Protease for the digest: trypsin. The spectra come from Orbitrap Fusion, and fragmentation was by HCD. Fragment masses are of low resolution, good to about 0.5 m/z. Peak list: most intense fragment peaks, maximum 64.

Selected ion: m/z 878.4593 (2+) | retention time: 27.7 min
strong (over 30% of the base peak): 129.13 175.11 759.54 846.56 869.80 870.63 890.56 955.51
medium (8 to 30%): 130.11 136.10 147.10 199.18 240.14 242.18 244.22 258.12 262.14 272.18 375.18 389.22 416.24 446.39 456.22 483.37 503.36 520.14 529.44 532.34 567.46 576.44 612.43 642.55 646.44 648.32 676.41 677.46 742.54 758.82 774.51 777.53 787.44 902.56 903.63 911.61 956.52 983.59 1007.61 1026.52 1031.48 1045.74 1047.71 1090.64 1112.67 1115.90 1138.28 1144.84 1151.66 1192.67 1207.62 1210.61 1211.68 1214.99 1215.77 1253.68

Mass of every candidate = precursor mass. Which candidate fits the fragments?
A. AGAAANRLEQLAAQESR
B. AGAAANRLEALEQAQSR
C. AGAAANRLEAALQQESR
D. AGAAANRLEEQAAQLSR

Answer: D

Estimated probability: 99%
Peak annotations: b(2) (129.13), y(1) (175.11), y(2)-H2O (244.22), y(2) (262.14), y(3) (375.18), b(6) (456.22), y(4) (503.36), b(7) (612.43), prec-H2O++ (869.80), y(8) (902.56), b(10) (983.59), y(9) (1031.48), b(13) (1253.68)